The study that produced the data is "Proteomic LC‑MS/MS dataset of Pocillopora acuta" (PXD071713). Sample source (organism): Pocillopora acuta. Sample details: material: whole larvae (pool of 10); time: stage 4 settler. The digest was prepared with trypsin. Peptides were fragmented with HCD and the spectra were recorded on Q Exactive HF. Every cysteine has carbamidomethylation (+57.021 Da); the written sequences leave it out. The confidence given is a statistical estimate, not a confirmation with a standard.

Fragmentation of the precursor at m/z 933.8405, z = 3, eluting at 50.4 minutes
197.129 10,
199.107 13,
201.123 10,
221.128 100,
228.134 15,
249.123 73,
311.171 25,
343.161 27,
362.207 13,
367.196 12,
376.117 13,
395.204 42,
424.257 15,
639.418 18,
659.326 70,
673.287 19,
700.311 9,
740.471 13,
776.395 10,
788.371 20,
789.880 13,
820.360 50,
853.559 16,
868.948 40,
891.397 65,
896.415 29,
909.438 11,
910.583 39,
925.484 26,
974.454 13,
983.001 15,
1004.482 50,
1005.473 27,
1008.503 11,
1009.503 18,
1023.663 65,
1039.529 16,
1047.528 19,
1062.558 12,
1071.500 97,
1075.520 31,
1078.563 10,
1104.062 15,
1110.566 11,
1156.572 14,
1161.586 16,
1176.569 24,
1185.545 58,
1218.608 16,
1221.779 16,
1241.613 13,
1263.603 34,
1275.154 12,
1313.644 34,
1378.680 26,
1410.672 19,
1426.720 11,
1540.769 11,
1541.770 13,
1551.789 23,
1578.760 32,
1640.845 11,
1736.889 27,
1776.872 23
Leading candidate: KVVAAAVTLGIPTPAFSTALAFYDGYR
Assignment confidence: 0.99
Other possibilities: none close
Mods: none; Theoretical neutral mass: 2798.5007 Da; Precursor mass error: -0.4 ppm; Explained intensity: 35%; Bonds covered: 15 of 26; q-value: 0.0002; Protein: 6-phosphogluconate dehydrogenase, decarboxylating (PMEA_00016670, A0AAU9VSZ5); Order taken from the database: K1-V7, P12-T13, P14-A15, Y23-D24, G25-R27
Annotated peaks: 395.204 = y3 +GYR, 673.287 = y5 +YD, 820.360 = y6 +F, 891.397 = y7 +A, 1004.482 = y8 +L, 1075.520 = y9 +A, 1176.569 = y10 +T, 1263.603 = y11 +S, 1410.672 = y12 +F, 1578.760 = y14 +PA, 789.880 = y14 2+, 1776.872 = y16 +PT, 639.418 = b7, 740.471 = b8 +T, 853.559 = b9 +L, 910.583 = b10 +G, 1023.663 = b11 +I, 1221.779 = b13 +PT, 367.196 = internal PTPA
Another precursor seems to contribute: TFLNDLEDLPVNIKNPWEPNSWR/3 at m/z 933.13, with 249.123 = b2, 362.207 = b3, 659.326 = y5, 788.371 = y6, 974.454 = y7, 1071.500 = y8, 1185.545 = y9, 1313.644 = y10, 1426.720 = y11, 1540.769 = y12, 1736.889 = y14